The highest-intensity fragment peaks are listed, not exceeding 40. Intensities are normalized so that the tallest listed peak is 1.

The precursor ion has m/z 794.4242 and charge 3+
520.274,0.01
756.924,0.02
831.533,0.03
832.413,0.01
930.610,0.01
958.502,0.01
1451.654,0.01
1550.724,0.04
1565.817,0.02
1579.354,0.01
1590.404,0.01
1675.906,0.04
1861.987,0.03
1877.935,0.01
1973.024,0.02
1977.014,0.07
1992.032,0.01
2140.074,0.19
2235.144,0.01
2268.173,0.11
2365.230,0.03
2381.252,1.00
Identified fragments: 831.533 y7; 930.610 y8; 756.924 y13²⁺; 1675.906 y14; 1861.987 y15; 1977.014 y16; 2140.074 y17; 2268.173 y18; 520.274 b4; 1451.654 b11; 1550.724 b12; 832.413 b13²⁺; 1877.935 b15; 2235.144 b18; 1973.024 b16-H2O; 2381.252 precursor
Rank 1: IKYDWYQTESHVIITLMIK
Match probability: 0.99
Mods: none
Intensity explained: 95%
Backbone bonds with an ion: 11 of 18
Species: Mus musculus
Order taken from the database: Q7-H11, I14-T15, L16-I18

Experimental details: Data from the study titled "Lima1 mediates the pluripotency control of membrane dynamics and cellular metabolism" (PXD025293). This sample is of Mus musculus origin. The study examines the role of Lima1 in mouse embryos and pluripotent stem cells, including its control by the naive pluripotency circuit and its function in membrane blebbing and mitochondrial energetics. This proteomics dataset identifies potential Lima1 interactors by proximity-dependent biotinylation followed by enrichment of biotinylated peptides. Sample conditions: treatment: proximity-dependent biotinylation of Lima1 interactors; extract: anti-biotin antibody enrichment of biotinylated peptides. Enzyme: trypsin. The spectra were recorded on timsTOF Pro. The peak lists were processed by MaxQuant, which moves fragments of known charge to their 1+ m/z.